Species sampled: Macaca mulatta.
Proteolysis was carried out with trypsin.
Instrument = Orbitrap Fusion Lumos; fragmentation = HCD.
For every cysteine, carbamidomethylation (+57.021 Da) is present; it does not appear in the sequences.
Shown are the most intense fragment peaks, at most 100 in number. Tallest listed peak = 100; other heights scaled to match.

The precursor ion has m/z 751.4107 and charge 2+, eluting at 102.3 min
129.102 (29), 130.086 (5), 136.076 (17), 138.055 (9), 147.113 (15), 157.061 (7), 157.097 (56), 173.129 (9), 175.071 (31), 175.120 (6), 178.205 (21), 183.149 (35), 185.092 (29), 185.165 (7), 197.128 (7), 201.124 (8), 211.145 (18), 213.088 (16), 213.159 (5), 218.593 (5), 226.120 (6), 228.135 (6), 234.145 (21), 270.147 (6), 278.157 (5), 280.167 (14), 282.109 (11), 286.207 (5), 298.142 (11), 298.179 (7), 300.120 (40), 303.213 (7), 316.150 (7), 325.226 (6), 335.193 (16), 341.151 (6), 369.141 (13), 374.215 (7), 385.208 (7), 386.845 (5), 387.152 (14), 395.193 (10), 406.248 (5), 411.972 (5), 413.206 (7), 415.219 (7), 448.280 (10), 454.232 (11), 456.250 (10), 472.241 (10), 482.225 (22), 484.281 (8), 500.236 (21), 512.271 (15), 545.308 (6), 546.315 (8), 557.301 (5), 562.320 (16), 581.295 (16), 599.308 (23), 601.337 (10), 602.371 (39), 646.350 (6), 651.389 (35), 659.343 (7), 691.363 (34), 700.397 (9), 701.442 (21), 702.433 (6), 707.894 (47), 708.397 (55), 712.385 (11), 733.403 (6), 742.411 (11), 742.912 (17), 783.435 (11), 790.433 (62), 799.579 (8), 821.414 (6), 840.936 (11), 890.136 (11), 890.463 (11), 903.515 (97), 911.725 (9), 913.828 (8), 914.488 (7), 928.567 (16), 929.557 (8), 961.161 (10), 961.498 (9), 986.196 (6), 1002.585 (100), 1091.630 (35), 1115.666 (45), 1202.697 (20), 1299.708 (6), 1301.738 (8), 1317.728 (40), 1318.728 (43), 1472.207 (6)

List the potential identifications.
1. SPN[Deamidated]SIVIVENLTSK - almost certain

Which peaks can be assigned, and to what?
129.102 is y1-H2O, 130.086 is y1-NH3, 147.113 is y1, 157.097 is a2, 173.129 is internal-SI-CO, 185.092 is b2, 185.165 is internal-IV-CO, 201.124 is internal-SI, 213.088 is internal-PN[Deamidated], 213.159 is internal-IV, 228.135 is internal-NL, 234.145 is y2, 282.109 is b3-H2O, 298.142 is internal-N[Deamidated]SI-H2O, 300.120 is b3, 316.150 is internal-N[Deamidated]SI, 335.193 is y3, 369.141 is b4-H2O, 387.152 is b4, 413.206 is internal-PN[Deamidated]SI, 415.219 is internal-N[Deamidated]SIV, 448.280 is y4, 472.241 is a5, 482.225 is b5-H2O, 500.236 is b5, 512.271 is internal-PN[Deamidated]SIV, 562.320 is y5, 581.295 is b6-H2O, 599.308 is b6, 691.363 is y6, 707.894 is y13 2+, 708.397 is y13 2+ 13C, 712.385 is b7, 742.411 is parent-H2O 2+, 742.912 is parent-H2O 2+ 13C, 790.433 is y7, 903.515 is y8, 1002.585 is y9, 1115.666 is y10, 1202.697 is y11, 1299.708 is y12-H2O, 1317.728 is y12, 1318.728 is y12 13C